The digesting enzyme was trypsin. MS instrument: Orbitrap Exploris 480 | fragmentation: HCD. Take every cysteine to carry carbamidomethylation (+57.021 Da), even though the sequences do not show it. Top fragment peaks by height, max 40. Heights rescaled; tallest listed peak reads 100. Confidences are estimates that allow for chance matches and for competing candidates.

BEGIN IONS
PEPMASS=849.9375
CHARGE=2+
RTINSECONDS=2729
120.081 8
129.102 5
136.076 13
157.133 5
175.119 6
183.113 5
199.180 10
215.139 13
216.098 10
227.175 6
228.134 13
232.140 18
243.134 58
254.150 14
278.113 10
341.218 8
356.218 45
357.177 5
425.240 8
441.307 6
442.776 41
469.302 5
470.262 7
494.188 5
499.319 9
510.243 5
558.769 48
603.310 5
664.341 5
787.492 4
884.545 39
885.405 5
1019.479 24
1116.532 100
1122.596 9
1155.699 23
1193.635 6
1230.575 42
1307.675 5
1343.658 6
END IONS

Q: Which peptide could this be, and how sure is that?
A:
* LELINPPEEAFVDGR (99%)

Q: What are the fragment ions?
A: 120.081 = imm(F); 175.119 = y1; 199.180 = int(LI-CO); 215.139 = a2; 227.175 = int(LI); 228.134 = int(IN); 232.140 = y2; 243.134 = b2; 341.218 = int(LIN); 356.218 = b3; 441.307 = a4; 469.302 = b4; 470.262 = int(ELIN); 510.243 = y9++; 558.769 = y10++; 664.341 = y6; 1019.479 = y9; 1116.532 = y10; 1230.575 = y11; 1343.658 = y12

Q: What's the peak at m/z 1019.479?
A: Ion y9 is the peak at m/z 1019.479: the last 9 residues (PEEAFVDGR), charge 1+.

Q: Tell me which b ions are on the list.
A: b2, b3 and b4.

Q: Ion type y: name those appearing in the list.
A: y1, y2, y6, y9, y10, y11 and y12.